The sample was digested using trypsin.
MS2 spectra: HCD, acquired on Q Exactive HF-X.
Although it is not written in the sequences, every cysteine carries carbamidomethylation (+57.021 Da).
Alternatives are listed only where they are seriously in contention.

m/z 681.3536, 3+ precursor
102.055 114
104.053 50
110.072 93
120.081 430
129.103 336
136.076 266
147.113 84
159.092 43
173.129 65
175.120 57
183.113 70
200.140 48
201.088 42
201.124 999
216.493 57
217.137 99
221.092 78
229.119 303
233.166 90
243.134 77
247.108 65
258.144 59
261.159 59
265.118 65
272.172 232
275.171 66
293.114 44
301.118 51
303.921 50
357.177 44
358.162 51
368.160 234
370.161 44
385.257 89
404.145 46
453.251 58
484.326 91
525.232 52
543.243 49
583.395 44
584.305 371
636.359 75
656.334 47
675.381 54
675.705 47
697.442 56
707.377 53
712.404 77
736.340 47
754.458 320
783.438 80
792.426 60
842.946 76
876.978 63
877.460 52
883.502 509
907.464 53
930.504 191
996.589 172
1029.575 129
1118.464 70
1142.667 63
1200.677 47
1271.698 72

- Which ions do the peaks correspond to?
  102.055 is immonium E; 120.081 is immonium F; 129.103 is y1-H2O; 147.113 is y1; 200.140 is internal-AK; 201.124 is a2; 229.119 is b2; 243.134 is internal-LE; 258.144 is y2-NH3; 275.171 is y2; 357.177 is internal-ENI; 358.162 is b3; 584.305 is y5; 636.359 is y11 2+; 712.404 is y6; 783.438 is y7; 842.946 is y15 2+; 907.464 is y16 2+; 930.504 is y8; 1029.575 is y9; 1142.667 is y10; 1271.698 is y11

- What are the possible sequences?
    DLEGENIEIVFAKPPDQK 0.99

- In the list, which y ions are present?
  y1, y2, y5, y6, y7, y8, y9, y10, y11, y15 and y16.